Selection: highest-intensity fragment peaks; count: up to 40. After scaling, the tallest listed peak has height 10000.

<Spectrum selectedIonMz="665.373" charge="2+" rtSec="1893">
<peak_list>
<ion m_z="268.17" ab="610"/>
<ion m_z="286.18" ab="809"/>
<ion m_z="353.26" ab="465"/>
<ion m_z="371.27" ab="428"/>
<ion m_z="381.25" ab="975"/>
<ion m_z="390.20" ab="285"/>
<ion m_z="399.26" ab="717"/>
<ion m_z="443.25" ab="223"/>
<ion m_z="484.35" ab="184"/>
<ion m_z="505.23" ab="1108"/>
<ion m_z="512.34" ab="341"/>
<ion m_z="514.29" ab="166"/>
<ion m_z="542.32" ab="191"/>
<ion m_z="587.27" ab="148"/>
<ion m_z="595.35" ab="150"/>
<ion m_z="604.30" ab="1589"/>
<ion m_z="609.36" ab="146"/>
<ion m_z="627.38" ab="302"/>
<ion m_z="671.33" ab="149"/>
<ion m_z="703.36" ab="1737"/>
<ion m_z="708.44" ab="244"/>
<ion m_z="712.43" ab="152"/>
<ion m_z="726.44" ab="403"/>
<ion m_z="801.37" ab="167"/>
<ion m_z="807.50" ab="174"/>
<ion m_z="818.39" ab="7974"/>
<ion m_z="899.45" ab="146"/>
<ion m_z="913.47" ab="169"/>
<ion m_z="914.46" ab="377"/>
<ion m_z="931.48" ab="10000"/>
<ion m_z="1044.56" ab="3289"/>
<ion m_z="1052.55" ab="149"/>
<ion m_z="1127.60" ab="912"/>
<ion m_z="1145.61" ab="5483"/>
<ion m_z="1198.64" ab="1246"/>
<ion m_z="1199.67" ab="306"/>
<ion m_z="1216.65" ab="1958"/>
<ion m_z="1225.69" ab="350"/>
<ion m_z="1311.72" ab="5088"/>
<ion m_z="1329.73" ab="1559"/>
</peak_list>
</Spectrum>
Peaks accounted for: 390.20 [y3+ +ENK], 505.23 [y4+ +D], 604.30 [y5+ +V], 703.36 [y6+ +V], 818.39 [y7+ +D], 931.48 [y8+ +I], 1044.56 [y9+ +I], 1145.61 [y10+ +T], 1216.65 [y11+ +A], 286.18 [b3+ +IAT], 399.26 [b4+ +I], 512.34 [b5+ +I], 627.38 [b6+ +D], 726.44 [b7+ +V], 587.27 [y5-NH3+], 801.37 [y7-NH3+], 913.47 [y8-H2O+], 1127.60 [y10-H2O+], 1198.64 [y11-H2O+], 268.17 [b3-H2O+], 381.25 [b4-H2O+], 609.36 [b6-H2O+], 807.50 [b8-H2O+], 371.27 [a4+], 484.35 [a5+], 1329.73 [p+], 443.25 [int(TIID)]
Interpretation: IATIIDVVDENK
Confidence: 99%
PTMs: none
Molecular formula: C58H100N14O21
Calculated mass: 1328.7187 Da
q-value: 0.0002
From protein: 60S ribosomal protein L14-2 (AM587_10013705, W2FP08)
Residues: 24-35
Species: Phytophthora nicotianae

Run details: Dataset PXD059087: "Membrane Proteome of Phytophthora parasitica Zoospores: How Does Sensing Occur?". The sample derives from Phytophthora nicotianae. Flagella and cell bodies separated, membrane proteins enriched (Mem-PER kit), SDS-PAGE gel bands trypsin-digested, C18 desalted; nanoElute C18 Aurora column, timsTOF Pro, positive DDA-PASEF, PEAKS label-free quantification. Experimental condition: material: zoospore flagella membrane fraction; time: zoospore stage; medium: V8 liquid medium, then 2% water agar for 7 days, zoospores released in water; extract: membrane-enriched (Mem-PER), SDS-PAGE gel band in-gel tryptic digest. The peptides result from digestion with trypsin. The spectra were recorded on timsTOF Pro.